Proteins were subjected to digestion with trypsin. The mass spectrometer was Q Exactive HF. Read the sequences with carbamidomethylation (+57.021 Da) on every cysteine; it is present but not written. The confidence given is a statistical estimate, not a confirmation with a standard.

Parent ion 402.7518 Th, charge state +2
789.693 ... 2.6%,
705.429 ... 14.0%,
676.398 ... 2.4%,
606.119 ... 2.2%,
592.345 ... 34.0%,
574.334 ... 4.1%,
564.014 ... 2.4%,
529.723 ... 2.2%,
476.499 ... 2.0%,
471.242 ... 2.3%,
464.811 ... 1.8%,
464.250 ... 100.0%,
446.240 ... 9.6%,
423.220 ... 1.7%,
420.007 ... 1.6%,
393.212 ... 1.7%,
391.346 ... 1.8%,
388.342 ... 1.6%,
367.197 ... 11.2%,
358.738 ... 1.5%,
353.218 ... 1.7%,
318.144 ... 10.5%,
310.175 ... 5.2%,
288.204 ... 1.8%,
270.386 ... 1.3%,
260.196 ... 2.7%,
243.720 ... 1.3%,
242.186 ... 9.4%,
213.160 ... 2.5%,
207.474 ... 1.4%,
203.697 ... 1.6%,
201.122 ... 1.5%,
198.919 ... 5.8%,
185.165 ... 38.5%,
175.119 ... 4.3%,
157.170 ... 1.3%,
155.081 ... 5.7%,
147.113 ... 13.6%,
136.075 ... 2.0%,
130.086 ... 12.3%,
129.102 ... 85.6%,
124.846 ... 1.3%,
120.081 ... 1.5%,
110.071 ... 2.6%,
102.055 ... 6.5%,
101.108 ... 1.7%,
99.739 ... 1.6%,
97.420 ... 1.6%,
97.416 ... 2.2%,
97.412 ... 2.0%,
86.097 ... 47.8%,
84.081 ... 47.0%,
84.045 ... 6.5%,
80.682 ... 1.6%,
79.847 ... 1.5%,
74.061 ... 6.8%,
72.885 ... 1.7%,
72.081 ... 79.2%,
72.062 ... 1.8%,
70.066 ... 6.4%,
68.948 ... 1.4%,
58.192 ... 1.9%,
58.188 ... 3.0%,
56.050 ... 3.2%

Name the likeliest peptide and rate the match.
VLKPGYK
Match confidence: very high, 99%
Other candidates: none in contention

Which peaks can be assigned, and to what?
imm P 70.066, imm V 72.081, imm K-NH3 84.081, imm L/I 86.097, imm K 101.108, y1-H2O 129.102, y1-NH3 130.086, imm Y 136.075, y1 147.113, internal-PG 155.081, a2 185.165, b2 213.160, internal-LK 242.186, y2 310.175, internal-PGY 318.144, y6++ 353.218, y3 367.197, y4-H2O 446.240, y4 464.250, y5 592.345, y6 705.429

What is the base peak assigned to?
Assignment for m/z 464.250: y4, i.e. the last 4 residues (PGYK), charge 1+.

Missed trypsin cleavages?
The peptide contains none.